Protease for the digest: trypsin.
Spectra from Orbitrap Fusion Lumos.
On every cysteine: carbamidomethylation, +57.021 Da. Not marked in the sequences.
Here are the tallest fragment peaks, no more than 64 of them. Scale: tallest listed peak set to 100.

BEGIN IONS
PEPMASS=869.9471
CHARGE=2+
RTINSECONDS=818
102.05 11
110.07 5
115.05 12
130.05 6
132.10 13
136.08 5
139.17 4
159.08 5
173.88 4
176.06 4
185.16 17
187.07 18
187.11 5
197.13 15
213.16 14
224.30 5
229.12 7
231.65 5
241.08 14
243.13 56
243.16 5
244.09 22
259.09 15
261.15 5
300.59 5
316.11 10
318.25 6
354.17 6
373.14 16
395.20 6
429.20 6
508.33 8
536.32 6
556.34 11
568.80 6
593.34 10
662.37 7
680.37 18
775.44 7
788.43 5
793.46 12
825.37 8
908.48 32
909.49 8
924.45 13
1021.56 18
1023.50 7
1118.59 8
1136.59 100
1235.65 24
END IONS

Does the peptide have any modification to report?
None to report.

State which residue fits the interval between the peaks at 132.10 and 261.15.
That is a gap of 129.05, so it matches glutamate (E) (residue mass 129.04).

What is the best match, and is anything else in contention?
LVVSHGSIDLDVGGEEL - 99%

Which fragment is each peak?
1136.59 -> b11 | 243.13 -> y2-H2O | 908.48 -> b9 | 1235.65 -> b12 | 244.09 -> internal-GGE | 187.07 -> internal-GE | 1021.56 -> b10 | 680.37 -> b7 | 185.16 -> a2 | 373.14 -> internal-GGEE | 259.09 -> internal-EE | 213.16 -> b2 | 241.08 -> internal-EE-H2O | 132.10 -> y1 | 793.46 -> b8 | 115.05 -> internal-GG | 102.05 -> immonium E | 593.34 -> b6 | 316.11 -> internal-GEE | 1118.59 -> b11-H2O | 508.33 -> a5 | 775.44 -> b8-H2O | 229.12 -> internal-ID | 662.37 -> b7-H2O | 395.20 -> internal-HGSI | 568.80 -> b11^2 | 429.20 -> y4-H2O | 536.32 -> b5 | 261.15 -> y2 | 159.08 -> internal-GE-CO | 110.07 -> immonium H | 187.11 -> internal-VS

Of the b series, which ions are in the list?
b2, b5, b6, b7, b8, b9, b10, b11 and b12.

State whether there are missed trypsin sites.
Missed sites: 0.